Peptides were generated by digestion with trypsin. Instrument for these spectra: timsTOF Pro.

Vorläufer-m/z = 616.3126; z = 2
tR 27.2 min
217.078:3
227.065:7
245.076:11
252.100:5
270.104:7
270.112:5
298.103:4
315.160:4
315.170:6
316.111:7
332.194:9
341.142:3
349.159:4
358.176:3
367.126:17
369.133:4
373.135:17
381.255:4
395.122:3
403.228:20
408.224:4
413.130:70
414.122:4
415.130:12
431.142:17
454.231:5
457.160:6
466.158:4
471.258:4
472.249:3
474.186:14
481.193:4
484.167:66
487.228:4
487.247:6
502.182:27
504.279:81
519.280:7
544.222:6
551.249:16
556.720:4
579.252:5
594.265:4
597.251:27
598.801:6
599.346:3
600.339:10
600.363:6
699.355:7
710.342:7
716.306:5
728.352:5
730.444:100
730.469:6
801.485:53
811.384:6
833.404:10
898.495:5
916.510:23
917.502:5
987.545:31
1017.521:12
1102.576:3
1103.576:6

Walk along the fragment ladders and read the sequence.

Neutral mass 1230.611 Da (precursor m/z 616.3126, 2+).

y series | from C-terminus | start H2O + H+ (19.018):
y? 332.194: +313.176 = an unassigned stretch
y? 403.228: +71.034 = A
y? 504.279: +101.051 = T
y? 730.444: +226.165 = perhaps L/I + L/I
y? 801.485: +71.041 = A
y? 916.510: +115.025 = D
y? 987.545: +71.035 = A
y? 1102.576: +115.031 = D
Step from the last y ion to MH+: 129.04 = E

b ladder, starting at 1.007 for a proton, read from the N-terminus:
b2 245.076: +244.069 = a gap that could be D + E, or M(+15.99) + P
b3 316.111: +71.035 = A
b4 431.142: +115.031 = D
b5 502.182: +71.040 = A
b7 728.352: +226.170 = perhaps L/I + L/I

What the steps support is EDADA[gap 226.170]TA[gap 313.176]; they leave the rest open.

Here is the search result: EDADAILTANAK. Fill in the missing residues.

IL weighs 226.168, for the gap of 226.170.
NAK weighs 313.175, for the gap of 313.176.
Peptide mass: 1230.609 Da (calculated).

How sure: almost certain
Fragment annotation: y(7) at 730.444, y(5) at 504.279, b(4)-H2O at 413.130, b(5)-H2O at 484.167, y(8) at 801.485, y(10) at 987.545, b(5) at 502.182, b(6)-H2O at 597.251, y(9) at 916.510, y(4) at 403.228, int DADA at 373.135, b(4) at 431.142, a(5) at 474.186, b(2) at 245.076, y(6)-NH3 at 600.339, y(3) at 332.194, b(3) at 316.111, b(2)-H2O at 227.065, b(7)-H2O at 710.342, y(5)-NH3 at 487.247, y(3)-NH3 at 315.170, b(8)-H2O at 811.384, y(9)-H2O at 898.495, b(7) at 728.352, b(3)-H2O at 298.103, a(2) at 217.078, y(11) at 1102.576, int TANA at 358.176, y(6)-H2O at 599.346